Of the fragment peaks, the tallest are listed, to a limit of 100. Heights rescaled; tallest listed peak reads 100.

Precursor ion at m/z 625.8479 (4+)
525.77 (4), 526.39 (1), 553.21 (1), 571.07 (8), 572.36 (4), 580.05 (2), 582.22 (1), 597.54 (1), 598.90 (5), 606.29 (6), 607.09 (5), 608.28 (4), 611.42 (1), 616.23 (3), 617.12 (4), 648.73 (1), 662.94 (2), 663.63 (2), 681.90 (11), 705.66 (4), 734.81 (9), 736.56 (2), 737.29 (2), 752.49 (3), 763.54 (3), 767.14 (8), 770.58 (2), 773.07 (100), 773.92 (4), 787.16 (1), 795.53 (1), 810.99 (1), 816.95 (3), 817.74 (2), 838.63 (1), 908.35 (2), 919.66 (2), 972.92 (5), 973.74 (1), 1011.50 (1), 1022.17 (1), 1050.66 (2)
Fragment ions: {"y7": 770.58, "y10^2 +GQK[Carbamidomethyl]": 571.07, "y11^2 +A": 606.29, "y12^2 +I": 662.94, "y18^3": 681.90, "y20^3 +SA": 734.81, "y21^3 +D": 773.07, "y7-H2O": 752.49}
Shortlist: {"AIDSAVEELTFIAGQK[Carbamidomethyl]PVVTRAK": 0.70, "other": 0.30}
Measured neutral mass: 2499.362 Da

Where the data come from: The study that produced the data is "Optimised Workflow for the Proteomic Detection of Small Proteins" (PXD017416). The sample was prepared from Bacillus subtilis subsp. subtilis str. 168. The sample: strain: 168 trp+; material: cells (intracellular proteins); extract: Lys-C digest; method: LTQ Orbitrap Elite, CID. Ion dissociation was performed by CID. Fragment m/z values are accurate only to about 0.5.